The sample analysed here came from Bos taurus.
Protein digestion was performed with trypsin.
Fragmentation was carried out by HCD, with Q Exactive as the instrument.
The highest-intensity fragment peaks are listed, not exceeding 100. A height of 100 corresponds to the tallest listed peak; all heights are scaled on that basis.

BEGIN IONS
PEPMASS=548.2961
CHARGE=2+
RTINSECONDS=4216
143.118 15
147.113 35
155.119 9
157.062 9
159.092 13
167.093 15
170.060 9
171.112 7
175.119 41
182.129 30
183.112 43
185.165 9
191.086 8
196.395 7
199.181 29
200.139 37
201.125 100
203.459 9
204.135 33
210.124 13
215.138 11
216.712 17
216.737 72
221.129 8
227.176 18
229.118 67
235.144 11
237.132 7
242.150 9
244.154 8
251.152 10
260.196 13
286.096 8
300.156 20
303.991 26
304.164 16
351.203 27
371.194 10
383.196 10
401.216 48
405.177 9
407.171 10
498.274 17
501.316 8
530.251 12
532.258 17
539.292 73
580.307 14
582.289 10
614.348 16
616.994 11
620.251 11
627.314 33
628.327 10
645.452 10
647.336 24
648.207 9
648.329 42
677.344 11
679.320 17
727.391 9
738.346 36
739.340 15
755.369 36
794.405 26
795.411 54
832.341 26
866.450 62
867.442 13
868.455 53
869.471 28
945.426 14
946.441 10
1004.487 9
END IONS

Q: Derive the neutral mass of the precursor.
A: The calculation (m/z − 1.00728) × 2 returns 1094.578 Da.

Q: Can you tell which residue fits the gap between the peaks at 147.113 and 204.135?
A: Gap of 57.022 observed, consistent with residue mass 57.021 for glycine (G).

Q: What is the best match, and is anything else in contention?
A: QVIQEFFGK [firm, 99%]

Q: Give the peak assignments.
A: precursor-H2O++ 539.292 | y7 868.455 | a2 200.139 | y6 755.369 | y6-NH3 738.346 | y1 147.113 | y5 627.314 | y2 204.135 | y3 351.203 | y4 498.274 | b5-H2O 580.307 | b2-H2O 210.124 | int. IQE 371.194 | int. QEF 405.177

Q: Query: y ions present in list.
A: y1, y2, y3, y4, y5, y6 and y7.

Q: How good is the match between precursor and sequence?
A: Calculation gives m/z 548.2953, hence an error of +1.5 ppm.

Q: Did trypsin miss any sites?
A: No site was missed.